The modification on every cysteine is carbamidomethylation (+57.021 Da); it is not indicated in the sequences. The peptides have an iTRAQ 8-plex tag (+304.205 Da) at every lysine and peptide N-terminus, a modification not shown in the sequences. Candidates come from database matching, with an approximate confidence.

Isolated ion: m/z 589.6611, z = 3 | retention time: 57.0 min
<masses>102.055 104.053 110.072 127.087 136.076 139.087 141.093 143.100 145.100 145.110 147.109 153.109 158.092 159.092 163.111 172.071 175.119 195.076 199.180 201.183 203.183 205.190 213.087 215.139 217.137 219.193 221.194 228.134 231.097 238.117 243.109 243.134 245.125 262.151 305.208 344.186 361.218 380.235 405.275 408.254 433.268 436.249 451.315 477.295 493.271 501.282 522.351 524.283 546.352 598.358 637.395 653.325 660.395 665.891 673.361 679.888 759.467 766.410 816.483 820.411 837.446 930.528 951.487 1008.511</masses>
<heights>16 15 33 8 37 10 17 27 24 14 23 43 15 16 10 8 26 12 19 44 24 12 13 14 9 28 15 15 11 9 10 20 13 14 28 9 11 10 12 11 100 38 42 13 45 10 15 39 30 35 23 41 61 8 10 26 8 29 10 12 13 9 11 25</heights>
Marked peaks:
175.12 y1 +R
262.15 y2 +S
361.22 y3 +V
524.28 y4 +Y
653.33 y5 +E
766.41 y6 +L
837.45 y7 +A
951.49 y8 +N
1008.51 y9 +G
433.27 b1 +Q
546.35 b2 +I
660.40 b3 +N
759.47 b4 +V
816.48 b5 +G
930.53 b6 +N
158.09 y1-17
245.13 y2-17
820.41 y7-17
405.28 a1
243.11 internal GNA
102.06 imm E
136.08 imm Y
First choice: QINVGNALEYVSR (prob. 99%)
PTMs: only the fixed ones
Calculated mass: 1765.9630 Da
Matched intensity: 40%
Backbone bonds with an ion: 12 of 12
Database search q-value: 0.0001
From protein: Collagen alpha-3(VI) chain (COL6A3, P12111)
Species: Homo sapiens
Measured neutral mass: 1765.961 Da
Residues whose order the peaks leave open: none

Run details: The material is from Homo sapiens. Sample details: material: uterosacral ligament connective tissue. The proteins were cleaved with trypsin. Spectra were acquired on Q Exactive.